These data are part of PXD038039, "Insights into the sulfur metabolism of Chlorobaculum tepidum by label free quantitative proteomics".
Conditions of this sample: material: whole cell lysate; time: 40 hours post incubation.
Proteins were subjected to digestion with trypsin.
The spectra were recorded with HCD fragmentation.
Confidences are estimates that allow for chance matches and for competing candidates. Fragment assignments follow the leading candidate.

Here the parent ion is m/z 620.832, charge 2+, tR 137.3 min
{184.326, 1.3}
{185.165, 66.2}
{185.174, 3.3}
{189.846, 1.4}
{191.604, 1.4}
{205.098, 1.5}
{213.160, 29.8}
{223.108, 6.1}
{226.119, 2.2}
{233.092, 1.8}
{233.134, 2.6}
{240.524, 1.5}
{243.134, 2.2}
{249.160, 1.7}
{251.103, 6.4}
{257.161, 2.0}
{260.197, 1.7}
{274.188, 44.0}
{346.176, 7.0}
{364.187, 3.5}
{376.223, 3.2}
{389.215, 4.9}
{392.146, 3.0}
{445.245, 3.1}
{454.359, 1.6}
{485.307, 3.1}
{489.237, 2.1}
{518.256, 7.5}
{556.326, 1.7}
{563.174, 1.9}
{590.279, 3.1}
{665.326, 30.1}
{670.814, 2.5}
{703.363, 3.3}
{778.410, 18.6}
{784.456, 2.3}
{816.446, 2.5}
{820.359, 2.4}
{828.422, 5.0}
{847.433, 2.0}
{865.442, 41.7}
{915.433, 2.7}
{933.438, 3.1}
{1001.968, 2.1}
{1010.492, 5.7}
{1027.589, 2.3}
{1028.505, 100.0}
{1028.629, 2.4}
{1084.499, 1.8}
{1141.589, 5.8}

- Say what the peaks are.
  [(185.165, "a(2)"), (213.160, "b(2)"), (223.108, "internal YS-CO"), (233.092, "internal YS-H2O"), (251.103, "internal YS"), (257.161, "y(2)-NH3"), (274.188, "y(2)"), (346.176, "internal IYS-H2O"), (364.187, "internal IYS"), (376.223, "b(3)"), (389.215, "y(3)"), (392.146, "internal FED"), (445.245, "b(4)-H2O"), (518.256, "y(4)"), (665.326, "y(5)"), (778.410, "y(6)"), (847.433, "y(7)-H2O"), (865.442, "y(7)"), (1010.492, "y(8)-H2O"), (1028.505, "y(8)"), (1141.589, "y(9)")]

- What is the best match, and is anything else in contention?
  VIYSLFEDVR [confident, 99%]
Further peaks fit a co-eluting peptide: ESGNRFEILLIGQEEK, 3+, precursor 621.33. Ions: y(5) 590.279, y(6) 703.363, y(7) 816.446, b(7) 820.359, b(8) 933.438